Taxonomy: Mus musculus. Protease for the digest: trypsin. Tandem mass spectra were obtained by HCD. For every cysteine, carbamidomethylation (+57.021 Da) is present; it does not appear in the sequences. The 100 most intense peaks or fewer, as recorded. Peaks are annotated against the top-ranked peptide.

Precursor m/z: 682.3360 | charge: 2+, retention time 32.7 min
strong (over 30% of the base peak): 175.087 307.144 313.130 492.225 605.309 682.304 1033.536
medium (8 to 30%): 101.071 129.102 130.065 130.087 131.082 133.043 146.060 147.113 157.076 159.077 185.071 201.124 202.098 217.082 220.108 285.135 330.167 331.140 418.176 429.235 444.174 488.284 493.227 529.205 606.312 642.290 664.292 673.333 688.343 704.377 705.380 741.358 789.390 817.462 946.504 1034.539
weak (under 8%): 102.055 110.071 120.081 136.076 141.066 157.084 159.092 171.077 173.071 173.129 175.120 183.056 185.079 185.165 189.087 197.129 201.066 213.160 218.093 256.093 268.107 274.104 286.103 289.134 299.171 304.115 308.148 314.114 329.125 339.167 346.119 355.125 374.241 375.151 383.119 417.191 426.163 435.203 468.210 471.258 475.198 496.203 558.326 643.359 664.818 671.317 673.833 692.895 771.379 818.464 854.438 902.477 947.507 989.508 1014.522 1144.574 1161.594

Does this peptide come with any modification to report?
The answer is yes: oxidation on W1.

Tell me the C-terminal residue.
Lysine, K.

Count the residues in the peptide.
Number of residues: 11.

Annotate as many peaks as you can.
y1 147.113
y2 307.144
y3 435.203
y4 492.225
y5 605.309
y6 704.377
y7 817.462
y8 946.504
y9 1033.536
y10 1161.594
b2 331.140
b3 418.176
y1-18 129.102
y1-17 130.087
y2-18 289.134
y3-18 417.191
y4-17 475.198
y10-17 1144.574
b2-18 313.130
b2-17 314.114
b4-18 529.205
b5-18 642.290
b6-18 741.358
b7-18 854.438
a1 175.087
p-18^2+ 673.333
int(IV-28) 185.165
int(SE-28) 189.087
int(IV) 213.160
int(SE) 217.082
int(IGQ) 299.171
int(SEI) 330.167
int(GQC) 346.119
int(SEIV) 429.235
immonium Q 101.071
immonium E 102.055
immonium C(cam) 133.043
immonium W 159.092
y2 iso1 308.148
y4 iso1 493.227
y5 iso1 606.312
p-18^2+ iso1 673.833
y6 iso1 705.380
y7 iso1 818.464
y8 iso1 947.507
y9 iso1 1034.539

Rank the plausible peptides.
1. W[Oxidation]QSEIVIGQCK (90%)

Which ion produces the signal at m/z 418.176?
m/z 418.176 represents b3, namely the first 3 residues (WQS), charge 1+.